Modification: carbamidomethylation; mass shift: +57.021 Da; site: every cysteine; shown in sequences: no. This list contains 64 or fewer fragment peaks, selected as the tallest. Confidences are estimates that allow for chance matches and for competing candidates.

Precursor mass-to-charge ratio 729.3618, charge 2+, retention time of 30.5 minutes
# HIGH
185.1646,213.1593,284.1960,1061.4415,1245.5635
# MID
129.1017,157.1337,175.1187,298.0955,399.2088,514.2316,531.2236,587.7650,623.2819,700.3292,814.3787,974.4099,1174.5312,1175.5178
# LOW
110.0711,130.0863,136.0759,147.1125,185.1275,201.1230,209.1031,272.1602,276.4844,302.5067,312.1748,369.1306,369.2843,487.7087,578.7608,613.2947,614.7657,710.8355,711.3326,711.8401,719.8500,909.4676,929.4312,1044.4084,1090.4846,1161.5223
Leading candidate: VIAISCNSVDSHR
How sure: 0.99
Mods: only the fixed ones
Formula: C59H100N20O21S
Theoretical neutral mass: 1456.7093 Da
Precursor error: -0.1 ppm
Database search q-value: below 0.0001
Assigned peaks: imm H (110.0711), int. IA-28 (157.1337), y1 (175.1187), int. IA (185.1275), a2 (185.1646), int. IS (201.1230), b2 (213.1593), int. AIS (272.1602), b3 (284.1960), y2 (312.1748), y3 (399.2088), y8(2+) (487.7087), y4 (514.2316), y9(2+) (531.2236), y10-18(2+) (578.7608), y10(2+) (587.7650), y11-17(2+) (614.7657), y11(2+) (623.2819), y6 (700.3292), y7 (814.3787), y8 (974.4099), y9-17 (1044.4084), y9 (1061.4415), y10 (1174.5312), y11 (1245.5635)

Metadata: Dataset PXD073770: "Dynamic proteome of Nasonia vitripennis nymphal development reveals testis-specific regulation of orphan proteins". The material is from Nasonia vitripennis. Protease used: trypsin. Instrument = Q Exactive HF.